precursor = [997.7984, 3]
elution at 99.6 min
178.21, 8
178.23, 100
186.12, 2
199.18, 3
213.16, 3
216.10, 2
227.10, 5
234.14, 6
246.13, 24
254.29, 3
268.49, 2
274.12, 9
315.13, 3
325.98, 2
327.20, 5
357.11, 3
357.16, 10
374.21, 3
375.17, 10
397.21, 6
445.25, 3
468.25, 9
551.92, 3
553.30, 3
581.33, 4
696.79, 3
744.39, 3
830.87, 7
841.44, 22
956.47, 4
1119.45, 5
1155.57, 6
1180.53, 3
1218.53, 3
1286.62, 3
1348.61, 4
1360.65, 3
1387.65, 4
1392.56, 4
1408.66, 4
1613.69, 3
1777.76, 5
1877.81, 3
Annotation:
234.14  y2 +SK
397.21  y3 +Y
468.25  y4 +A
581.33  y5 +L
744.39  y6 +Y
841.44  y7 +P
956.47  y8 +D
1155.57  y10 +AQ
1286.62  y11 +M
1387.65  y12 +T
274.12  b2 +C[+57.0215]L
375.17  b3 +T
1180.53  b9
1392.56  b11 +PD
696.79  b11²⁺
357.16  b3-H2O
246.13  a2
213.16  int(VL)
315.13  int(AQD)
374.21  int(PYL)
445.25  int(VLTM)
Shortlist:
#1 C[+57.0215]LTYNQEDRPDVLTMAQDPYLAYSK - firm
Mods: carbamidomethylation on C1 | Calculated mass: 2990.3790 Da | Intensity explained: 44% | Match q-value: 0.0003

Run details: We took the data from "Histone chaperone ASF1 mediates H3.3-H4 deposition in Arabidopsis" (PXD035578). organism=Arabidopsis thaliana. Digestion enzyme: trypsin. Fragmentation mode: HCD.